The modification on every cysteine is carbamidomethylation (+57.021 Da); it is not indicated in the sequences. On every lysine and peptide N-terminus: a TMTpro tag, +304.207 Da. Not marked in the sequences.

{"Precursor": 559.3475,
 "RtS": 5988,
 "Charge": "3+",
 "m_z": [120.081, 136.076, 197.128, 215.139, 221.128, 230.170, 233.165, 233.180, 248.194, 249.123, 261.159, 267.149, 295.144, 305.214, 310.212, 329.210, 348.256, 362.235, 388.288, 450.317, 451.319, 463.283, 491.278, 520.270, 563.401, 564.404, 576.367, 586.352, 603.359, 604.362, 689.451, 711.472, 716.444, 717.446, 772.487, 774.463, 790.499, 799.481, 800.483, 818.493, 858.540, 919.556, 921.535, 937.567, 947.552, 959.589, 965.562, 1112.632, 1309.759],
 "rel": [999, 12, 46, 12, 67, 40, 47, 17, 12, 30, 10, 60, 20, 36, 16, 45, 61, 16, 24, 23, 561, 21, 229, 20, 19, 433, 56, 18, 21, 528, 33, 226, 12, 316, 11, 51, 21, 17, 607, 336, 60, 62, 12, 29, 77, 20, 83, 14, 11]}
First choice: GELLTFFLK, high, 99%
Mods: only the fixed ones
Chemical formula: C69[13C]14H132N12[15N]4O19
Precursor error: +0.1 ppm
Intensity explained: 91%
Bond coverage: 8 of 8
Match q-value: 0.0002
From protein: Adenylate cyclase type 3 (Adcy3, P21932)
Residues: 1112-1120
Measured neutral mass: 1675.021 Da
Residues whose order the peaks leave open: none
Peaks accounted for: 120.081 (imm(F)); 197.128 (internal LT-H2O); 215.139 (internal LT); 221.128 (internal TF-CO); 233.165 (internal FL-CO); 249.123 (internal TF); 261.159 (internal FL); 267.149 (internal FF-CO); 295.144 (internal FF); 305.214 (tag ion); 362.235 (b1); 451.319 (y1); 463.283 (a2); 491.278 (b2); 564.404 (y2); 576.367 (a3); 586.352 (b3-H2O); 604.362 (b3); 689.451 (a4); 711.472 (y3); 717.446 (b4); 790.499 (a5); 800.483 (b5-H2O); 818.493 (b5); 858.540 (y4); 937.567 (a6); 947.552 (b6-H2O); 959.589 (y5); 965.562 (b6); 1112.632 (b7)

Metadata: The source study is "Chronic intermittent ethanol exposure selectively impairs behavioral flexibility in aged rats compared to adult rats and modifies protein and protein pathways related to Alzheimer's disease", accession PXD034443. The sample comes from Rattus norvegicus. Experimental condition: material: hippocampus; time: young adult (8 weeks old at start); tmt mix: ethanol gavage and water gavage rats; fraction: 24. Cleaved with trypsin. Tandem mass spectra were obtained on Q Exactive HF.